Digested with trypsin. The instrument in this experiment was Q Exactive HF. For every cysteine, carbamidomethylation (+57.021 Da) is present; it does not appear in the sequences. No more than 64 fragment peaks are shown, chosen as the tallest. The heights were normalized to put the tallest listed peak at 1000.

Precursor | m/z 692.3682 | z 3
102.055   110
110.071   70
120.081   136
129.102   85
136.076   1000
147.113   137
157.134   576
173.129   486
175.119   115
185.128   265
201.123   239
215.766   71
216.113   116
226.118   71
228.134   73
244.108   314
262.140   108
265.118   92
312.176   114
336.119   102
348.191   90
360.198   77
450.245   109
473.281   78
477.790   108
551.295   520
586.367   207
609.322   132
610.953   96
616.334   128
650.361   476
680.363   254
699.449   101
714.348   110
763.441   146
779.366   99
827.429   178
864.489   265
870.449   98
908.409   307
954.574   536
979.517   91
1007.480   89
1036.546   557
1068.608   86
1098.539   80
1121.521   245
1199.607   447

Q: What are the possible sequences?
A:
1) RGVSSEYEVNPSALLLQGR: 0.99

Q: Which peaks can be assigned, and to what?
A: 102.055 (imm. E) | 136.076 (imm. Y) | 175.119 (y1) | 360.198 (y3) | 473.281 (y4) | 477.790 (y9^2) | 586.367 (y5) | 699.449 (y6) | 779.366 (b7) | 908.409 (b8) | 954.574 (y9) | 1007.480 (b9) | 1068.608 (y10) | 1121.521 (b10)
Further peaks fit a co-eluting peptide: ALYGDTLVTGFAR (2+, m/z 692.37): 185.128 (b2) | 348.191 (b3) | 450.245 (y4) | 551.295 (y5) | 650.361 (y6) | 763.441 (y7) | 864.489 (y8) | 979.517 (y9) | 1036.546 (y10) | 1199.607 (y11)